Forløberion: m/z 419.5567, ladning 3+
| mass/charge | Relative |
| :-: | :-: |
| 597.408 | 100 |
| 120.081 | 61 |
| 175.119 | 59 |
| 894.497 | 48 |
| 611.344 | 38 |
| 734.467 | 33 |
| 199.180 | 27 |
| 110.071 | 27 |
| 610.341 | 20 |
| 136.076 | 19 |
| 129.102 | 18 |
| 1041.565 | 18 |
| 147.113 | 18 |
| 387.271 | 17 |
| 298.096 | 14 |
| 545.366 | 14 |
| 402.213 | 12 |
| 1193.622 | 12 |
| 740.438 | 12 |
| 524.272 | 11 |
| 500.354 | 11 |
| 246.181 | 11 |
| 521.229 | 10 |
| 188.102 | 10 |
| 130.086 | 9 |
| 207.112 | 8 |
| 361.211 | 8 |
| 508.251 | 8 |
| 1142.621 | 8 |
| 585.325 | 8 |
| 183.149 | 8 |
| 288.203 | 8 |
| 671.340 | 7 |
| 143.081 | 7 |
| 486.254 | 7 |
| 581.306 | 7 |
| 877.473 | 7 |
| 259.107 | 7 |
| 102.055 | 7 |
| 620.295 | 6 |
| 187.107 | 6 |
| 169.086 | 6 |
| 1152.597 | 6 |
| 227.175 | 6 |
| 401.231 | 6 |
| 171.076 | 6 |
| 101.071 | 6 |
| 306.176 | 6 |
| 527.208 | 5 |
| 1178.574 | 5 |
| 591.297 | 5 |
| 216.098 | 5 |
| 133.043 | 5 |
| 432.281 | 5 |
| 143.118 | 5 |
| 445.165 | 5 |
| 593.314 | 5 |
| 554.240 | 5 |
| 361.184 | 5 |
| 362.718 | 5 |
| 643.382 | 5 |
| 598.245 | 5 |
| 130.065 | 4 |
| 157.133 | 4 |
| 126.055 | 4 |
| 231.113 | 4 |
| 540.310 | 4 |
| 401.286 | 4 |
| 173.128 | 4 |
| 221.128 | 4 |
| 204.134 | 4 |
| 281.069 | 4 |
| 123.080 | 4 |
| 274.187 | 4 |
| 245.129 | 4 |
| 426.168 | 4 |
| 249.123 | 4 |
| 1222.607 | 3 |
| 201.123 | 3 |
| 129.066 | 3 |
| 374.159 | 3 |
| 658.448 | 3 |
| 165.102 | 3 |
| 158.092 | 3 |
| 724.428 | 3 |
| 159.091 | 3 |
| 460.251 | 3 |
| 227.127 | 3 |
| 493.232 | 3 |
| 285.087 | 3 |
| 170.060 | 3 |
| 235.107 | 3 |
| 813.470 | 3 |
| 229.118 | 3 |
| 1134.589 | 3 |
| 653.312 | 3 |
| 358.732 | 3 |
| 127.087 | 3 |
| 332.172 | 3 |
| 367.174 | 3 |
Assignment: NTFC(cam)HPILVR 99%
Modifications: carbamidomethylation on C4
Explained intensity: 49%
Bonds covered: 9 of 9
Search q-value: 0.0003
Order not shown by the fragments: none
Fragment assignments:
110.071	imm H
120.081	imm F
133.043	imm C(cam)
158.092	y1-NH3
175.119	y1
188.102	a2
199.180	int(IL-CO)
216.098	b2
221.128	int(TF-CO)
227.175	int(IL)
231.113	int(TF-H2O)
249.123	int(TF)
274.187	y2
298.096	int(C(cam)H)
387.271	y3
445.165	int(FC(cam)H)
500.354	y4
597.408	y5
734.467	y6
877.473	y7-NH3
894.497	y7
1041.565	y8
1142.621	y9

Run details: The sample material stems from Nicotiana benthamiana. Sample conditions: material: leaf nuclear fractions and isolated Cajal bodies; extract: fluorescence-activated sorted nuclei and particles, crosslink reversed; method: label-free, Orbitrap Exploris 480, top20 HCD; pooled peak list. Digestion: trypsin. Note that fragments of known charge are reported as if singly charged.